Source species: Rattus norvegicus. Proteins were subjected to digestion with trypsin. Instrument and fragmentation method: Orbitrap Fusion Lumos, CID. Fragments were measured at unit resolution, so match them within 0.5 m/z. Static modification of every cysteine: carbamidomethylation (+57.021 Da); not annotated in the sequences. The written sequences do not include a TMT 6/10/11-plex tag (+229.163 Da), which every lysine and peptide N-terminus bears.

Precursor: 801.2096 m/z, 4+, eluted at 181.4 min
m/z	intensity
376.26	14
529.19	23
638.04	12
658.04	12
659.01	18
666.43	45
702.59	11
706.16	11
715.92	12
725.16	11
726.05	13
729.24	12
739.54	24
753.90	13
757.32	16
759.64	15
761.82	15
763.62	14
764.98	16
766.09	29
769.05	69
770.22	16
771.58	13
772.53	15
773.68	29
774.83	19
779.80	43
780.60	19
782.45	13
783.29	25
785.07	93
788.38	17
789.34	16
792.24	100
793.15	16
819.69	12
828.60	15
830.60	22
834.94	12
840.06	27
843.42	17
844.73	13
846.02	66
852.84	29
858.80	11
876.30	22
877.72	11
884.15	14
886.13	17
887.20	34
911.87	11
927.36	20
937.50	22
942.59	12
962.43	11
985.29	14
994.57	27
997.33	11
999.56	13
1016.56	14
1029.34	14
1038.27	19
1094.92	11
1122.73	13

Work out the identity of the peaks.
y(1) +K 376.26; y(11)++ 887.20; y(13)++ +NT 994.57; y(14)++ +S 1038.27; y(16)+++ +YN 785.07; b(4) 666.43; b(14)++ 886.13

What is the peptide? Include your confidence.
SIVHPSYNSNTLNNDIMLIKLK
Certainty: very high

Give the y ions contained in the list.
y1, y11, y13, y14 and y16.

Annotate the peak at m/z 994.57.
Assignment for m/z 994.57: y(13)++, i.e. the last 13 residues (NTLNNDIMLIKLK), charge 2+.

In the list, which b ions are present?
b4 and b14.

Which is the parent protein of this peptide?
Serine protease 1 (PRSS1, P00760, Bos taurus), residues 93 to 114.